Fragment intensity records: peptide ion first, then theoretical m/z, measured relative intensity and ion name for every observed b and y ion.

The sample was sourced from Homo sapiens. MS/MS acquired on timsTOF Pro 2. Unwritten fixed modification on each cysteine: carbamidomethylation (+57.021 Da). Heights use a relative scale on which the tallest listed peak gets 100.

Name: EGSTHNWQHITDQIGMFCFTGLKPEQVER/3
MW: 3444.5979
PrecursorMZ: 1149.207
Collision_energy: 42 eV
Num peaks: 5
757.384 100 y6
812.332 57 b7
1190.534 20 b10
1467.705 61 y24(2+)
1610.800 41 y13

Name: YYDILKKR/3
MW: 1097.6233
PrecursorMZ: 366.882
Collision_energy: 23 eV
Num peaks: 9
303.214 17 y2
329.242 60 y5(2+)
386.756 68 y6(2+)
431.309 86 y3
442.161 65 b3
468.287 100 y7(2+)
544.393 67 y4
657.477 84 y5
772.504 60 y6

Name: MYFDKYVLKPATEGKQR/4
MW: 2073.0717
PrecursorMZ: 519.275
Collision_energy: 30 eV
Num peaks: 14
295.111 52 b2
443.741 39 y8(2+)
488.294 72 y4
507.788 80 y9(2+)
557.206 32 b4
617.337 37 y5
685.301 23 b5
718.384 56 y6
729.378 42 b12(2+)
789.421 100 y7
886.458 45 b15(2+)
886.474 52 y8
1014.569 11 y9
1060.517 44 b8

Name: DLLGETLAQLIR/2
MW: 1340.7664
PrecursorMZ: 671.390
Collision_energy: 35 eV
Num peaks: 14
229.118 42 b2
288.203 29 y2
342.202 14 b3
399.224 13 b4
401.287 22 y3
528.266 6 b5
529.346 32 y4
600.383 63 y5
629.314 6 b6
713.467 65 y6
814.515 40 y7
943.557 28 y8
1000.579 100 y9
1113.663 27 y10

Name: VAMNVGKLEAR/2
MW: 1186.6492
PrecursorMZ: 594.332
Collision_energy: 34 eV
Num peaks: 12
246.156 23 y2
375.199 20 y3
416.196 10 b4
488.283 66 y4
515.265 54 b5
616.378 10 y5
673.399 100 y6
772.468 21 y7
886.510 28 y8
1013.545 37 b10
1017.551 57 y9
1088.588 52 y10

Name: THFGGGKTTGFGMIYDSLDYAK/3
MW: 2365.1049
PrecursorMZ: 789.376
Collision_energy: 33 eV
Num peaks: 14
381.213 19 y3
496.240 72 y4
544.269 100 y9(2+)
609.324 96 y5
640.298 72 b13(2+)
696.356 42 y6
696.840 87 b14(2+)
962.461 53 y18(2+)
974.447 42 y8
990.972 43 y19(2+)
1064.506 100 y20(2+)
1275.593 72 y11
1279.589 19 b13
1392.673 43 b14